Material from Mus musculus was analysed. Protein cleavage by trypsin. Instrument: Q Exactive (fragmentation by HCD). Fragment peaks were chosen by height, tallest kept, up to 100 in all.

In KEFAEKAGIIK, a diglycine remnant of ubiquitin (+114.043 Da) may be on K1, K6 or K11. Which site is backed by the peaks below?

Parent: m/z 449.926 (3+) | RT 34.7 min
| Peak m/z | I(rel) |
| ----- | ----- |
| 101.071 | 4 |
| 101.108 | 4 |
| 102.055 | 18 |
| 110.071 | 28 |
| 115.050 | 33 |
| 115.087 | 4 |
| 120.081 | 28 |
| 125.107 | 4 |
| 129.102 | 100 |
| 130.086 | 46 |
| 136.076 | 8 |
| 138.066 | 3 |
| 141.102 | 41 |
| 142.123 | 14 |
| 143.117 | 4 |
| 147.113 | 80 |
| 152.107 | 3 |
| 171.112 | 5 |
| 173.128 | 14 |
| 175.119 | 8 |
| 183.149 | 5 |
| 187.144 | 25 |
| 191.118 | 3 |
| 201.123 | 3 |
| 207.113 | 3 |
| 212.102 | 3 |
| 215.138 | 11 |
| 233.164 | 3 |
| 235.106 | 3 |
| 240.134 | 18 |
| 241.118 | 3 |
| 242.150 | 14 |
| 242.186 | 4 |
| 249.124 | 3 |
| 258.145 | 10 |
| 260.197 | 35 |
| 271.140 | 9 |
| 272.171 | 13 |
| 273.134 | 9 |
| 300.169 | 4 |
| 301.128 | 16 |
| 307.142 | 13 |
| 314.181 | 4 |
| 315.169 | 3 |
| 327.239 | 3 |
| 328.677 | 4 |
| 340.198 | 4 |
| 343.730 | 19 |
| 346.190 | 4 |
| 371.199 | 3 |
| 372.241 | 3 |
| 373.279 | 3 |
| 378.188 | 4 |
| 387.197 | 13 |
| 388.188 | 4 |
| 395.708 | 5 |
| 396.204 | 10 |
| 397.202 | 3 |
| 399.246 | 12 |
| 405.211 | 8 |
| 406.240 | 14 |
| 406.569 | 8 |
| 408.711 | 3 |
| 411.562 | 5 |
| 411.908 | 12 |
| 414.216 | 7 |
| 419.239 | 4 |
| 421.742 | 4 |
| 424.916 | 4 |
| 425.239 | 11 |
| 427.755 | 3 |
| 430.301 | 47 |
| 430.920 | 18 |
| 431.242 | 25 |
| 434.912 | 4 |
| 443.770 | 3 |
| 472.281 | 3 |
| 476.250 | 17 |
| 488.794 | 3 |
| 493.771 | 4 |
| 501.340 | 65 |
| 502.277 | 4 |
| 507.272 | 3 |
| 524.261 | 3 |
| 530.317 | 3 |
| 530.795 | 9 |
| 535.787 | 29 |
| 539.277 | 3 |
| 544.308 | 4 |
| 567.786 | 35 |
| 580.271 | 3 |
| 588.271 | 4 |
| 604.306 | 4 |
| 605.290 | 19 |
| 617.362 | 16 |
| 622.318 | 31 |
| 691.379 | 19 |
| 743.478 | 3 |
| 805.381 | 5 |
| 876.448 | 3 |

The modification is assigned to K6: KEFAEK(gg)AGIIK. A modification at K6 accounts for b2 at 258.145, b4 at 476.250 and b5 at 605.290, whereas one at K1 does not. y1 at 147.113, y4 at 430.301 and y5 at 501.340: consistent with K6, not with K11.

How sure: 99%
Fragment matches: {"147.113": "y1", "260.197": "y2", "373.279": "y3", "187.144": "y3²⁺", "430.301": "y4", "501.340": "y5", "743.478": "y6", "372.241": "y6²⁺", "472.281": "y8²⁺", "258.145": "b2", "405.211": "b3", "476.250": "b4", "605.290": "b5", "129.102": "y1-H2O", "130.086": "y1-NH3", "242.186": "y2-H2O", "427.755": "y7-H2O²⁺", "240.134": "b2-H2O", "241.118": "b2-NH3", "387.197": "b3-H2O", "388.188": "b3-NH3", "588.271": "b5-NH3", "535.787": "b9-H2O²⁺", "101.108": "a1", "242.150": "internal-AGI", "102.055": "Imm-E", "120.081": "Imm-F"}